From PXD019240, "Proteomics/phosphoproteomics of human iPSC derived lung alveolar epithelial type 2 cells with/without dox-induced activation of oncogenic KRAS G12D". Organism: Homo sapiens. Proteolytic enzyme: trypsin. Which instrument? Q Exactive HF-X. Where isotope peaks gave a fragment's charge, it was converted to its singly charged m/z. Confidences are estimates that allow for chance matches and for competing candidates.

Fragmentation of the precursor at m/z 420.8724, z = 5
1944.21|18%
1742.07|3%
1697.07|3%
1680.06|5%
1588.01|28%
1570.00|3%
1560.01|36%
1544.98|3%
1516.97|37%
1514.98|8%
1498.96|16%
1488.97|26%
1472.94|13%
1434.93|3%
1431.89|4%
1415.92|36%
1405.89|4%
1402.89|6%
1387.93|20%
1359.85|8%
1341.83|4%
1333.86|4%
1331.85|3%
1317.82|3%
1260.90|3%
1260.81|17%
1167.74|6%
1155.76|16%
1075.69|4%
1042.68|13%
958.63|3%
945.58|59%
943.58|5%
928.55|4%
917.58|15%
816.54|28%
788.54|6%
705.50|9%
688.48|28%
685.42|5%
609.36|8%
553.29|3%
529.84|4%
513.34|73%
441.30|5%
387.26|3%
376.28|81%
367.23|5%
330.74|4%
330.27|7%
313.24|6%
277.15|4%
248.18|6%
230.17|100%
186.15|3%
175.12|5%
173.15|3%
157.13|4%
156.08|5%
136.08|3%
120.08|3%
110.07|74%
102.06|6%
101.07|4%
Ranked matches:
* [+229.1629]-TK[+229.1629]QEIK[+229.1629]TAHK[+229.1629], 0.99
Mods: a TMT 6/10/11-plex tag on the N-terminus, a TMT 6/10/11-plex tag on K2, a TMT 6/10/11-plex tag on K6 and a TMT 6/10/11-plex tag on K10
Molecular formula: C83[13C]16H170N20[15N]4O24
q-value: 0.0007
Source protein: DENN domain-containing protein 4C (DENND4C, Q5VZ89)
Species: Homo sapiens
Neutral mass: 2099.326 Da
Fragment annotation:
101.07 → imm(Q)
102.06 → imm(E)
110.07 → imm(H)
230.17 → whole tag
376.28 → y1
513.34 → y2
529.84 → b5²⁺
685.42 → y4
688.48 → b2
788.54 → a3
816.54 → b3
917.58 → a4
928.55 → b4-NH3
945.58 → b4
1042.68 → y5
1155.76 → y6
1387.93 → a6
1415.92 → b6
1488.97 → a7
1498.96 → b7-H2O
1516.97 → b7
1560.01 → a8
1570.00 → b8-H2O
1588.01 → b8